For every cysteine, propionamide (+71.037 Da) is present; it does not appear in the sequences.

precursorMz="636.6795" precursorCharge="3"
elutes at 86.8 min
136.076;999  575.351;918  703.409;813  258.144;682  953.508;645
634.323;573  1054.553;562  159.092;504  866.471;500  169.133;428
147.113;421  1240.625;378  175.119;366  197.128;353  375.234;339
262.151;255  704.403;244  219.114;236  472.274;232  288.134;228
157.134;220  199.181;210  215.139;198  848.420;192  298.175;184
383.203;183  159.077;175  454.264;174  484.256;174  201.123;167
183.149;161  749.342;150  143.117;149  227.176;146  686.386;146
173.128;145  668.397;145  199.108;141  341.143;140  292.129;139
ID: SGLLTPVWTSYQSILSR
Confidence in the match: very strong, 99%
Could also be: none found
Modified residues: none | Molecular formula: C87H138N22O26 | Mass error: +0.7 ppm | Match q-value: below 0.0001 | Source protein: Fucose mutarotase (FUOM, Q0P563) | Protein's organism: Bos taurus | Observed mass: 1907.017 Da
Ion assignments: 136.08 Y immonium, 575.35 y5, 703.41 y6, 258.14 b3, 953.51 y8, 1054.55 y9, 159.09 W immonium, 866.47 y7, 169.13 internal-PV-CO, 1240.63 y10, 175.12 y1, 197.13 internal-PV, 375.23 y3, 262.15 y2, 472.27 b5, 288.13 internal-WT, 199.18 internal-LL-CO, 215.14 internal-LT, 298.18 internal-TPV, 454.26 b5-H2O, 484.26 internal-TPVW, 201.12 internal-SI, 227.18 internal-LL, 686.39 y6-NH3, 173.13 internal-SI-CO, 668.40 b7, 199.11 internal-TP, 292.13 internal-YQ

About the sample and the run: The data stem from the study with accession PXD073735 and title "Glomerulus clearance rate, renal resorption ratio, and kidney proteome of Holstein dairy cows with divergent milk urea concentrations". Species of origin: Bos taurus. Recorded for this sample: strain: German Holstein; material: kidney cortex and medulla; medium: total mixed ration, 15% crude protein. Proteolytic enzyme: trypsin. Instrument = Q Exactive HF.